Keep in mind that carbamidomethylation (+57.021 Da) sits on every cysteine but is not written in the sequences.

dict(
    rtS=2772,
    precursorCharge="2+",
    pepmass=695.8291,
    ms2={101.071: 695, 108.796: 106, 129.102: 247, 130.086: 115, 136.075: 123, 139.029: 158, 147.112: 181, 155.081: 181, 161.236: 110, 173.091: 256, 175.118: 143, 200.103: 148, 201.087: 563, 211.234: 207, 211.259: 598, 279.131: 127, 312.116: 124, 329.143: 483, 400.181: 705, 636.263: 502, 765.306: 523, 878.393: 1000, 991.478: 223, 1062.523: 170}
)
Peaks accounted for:
ion	m/z
imm. Q	101.071
y1-H2O	129.102
y1-NH3	130.086
y1	147.112
a2	173.091
internal QA	200.103
b2	201.087
b3-NH3	312.116
b3	329.143
b4	400.181
y5	636.263
y6	765.306
y7	878.393
y8	991.478
y9	1062.523
Proposed peptides:
  AEQAIIEACEEK: confident, 99%
Modifications: only the fixed ones
Elemental formula: C57H95N15O23S
Precursor error: -0.7 ppm
Share of listed intensity explained: 77%
Backbone bonds with an ion: 7 of 11
Observed mass: 1389.644 Da

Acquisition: Multi-omics study (metagenomics, metatranscriptomics, metabolomics and metaproteomics) of fecal microbiomes from people with Parkinson's disease, people with idiopathic REM sleep behaviour disorder (a prodrome of Parkinson's disease) and healthy controls. These runs are label-free metaproteomics of stool samples, aimed at functional differences of the gut microbiome between the groups. Conditions of this sample: organism: human gut metagenome; material: feces. Protein digestion was performed with trypsin. Recorded on Q Exactive HF.